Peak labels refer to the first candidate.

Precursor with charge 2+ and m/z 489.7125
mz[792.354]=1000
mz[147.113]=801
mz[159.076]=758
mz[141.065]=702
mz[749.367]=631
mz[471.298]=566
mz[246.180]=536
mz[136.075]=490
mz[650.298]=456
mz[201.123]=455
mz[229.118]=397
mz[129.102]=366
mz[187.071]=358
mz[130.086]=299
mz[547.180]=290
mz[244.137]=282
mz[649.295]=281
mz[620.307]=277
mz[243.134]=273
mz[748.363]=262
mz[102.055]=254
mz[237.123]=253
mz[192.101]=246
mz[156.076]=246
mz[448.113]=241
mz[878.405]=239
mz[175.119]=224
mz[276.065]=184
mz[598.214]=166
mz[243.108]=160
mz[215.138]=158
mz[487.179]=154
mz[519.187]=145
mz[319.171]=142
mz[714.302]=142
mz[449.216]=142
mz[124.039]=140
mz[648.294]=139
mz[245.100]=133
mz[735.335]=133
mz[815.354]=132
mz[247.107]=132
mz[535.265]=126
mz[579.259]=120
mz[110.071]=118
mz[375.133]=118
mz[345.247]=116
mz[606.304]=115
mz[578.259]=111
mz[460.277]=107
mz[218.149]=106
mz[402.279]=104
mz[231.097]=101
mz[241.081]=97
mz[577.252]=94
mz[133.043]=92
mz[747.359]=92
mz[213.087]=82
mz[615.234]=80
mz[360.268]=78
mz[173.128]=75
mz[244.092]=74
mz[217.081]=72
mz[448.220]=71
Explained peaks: 147.113 is y1, 246.180 is y2, 345.247 is y3, 460.277 is y4, 620.307 is y5, 735.335 is y6, 792.354 is y7, 187.071 is b2, 244.092 is b3, 129.102 is y1-H2O, 130.086 is y1-NH3, 159.076 is a2, 375.133 is int(C[+57.0215]DV), 448.113 is int(GDC[+57.0215]D), 102.055 is E immonium, 133.043 is C(cam) immonium
Ranking: {"GEGDC[+57.0215]DVVK": 0.99}
Mods: carbamidomethylation on C5; Chemical formula: C38H63N11O17S; Calculated mass: 977.4124 Da; Share of listed intensity explained: 36%; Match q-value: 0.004; Observed mass: 977.410 Da; Order not shown by the fragments: G1-E2

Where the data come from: The protease used was trypsin. MS/MS acquired on Orbitrap Fusion Lumos.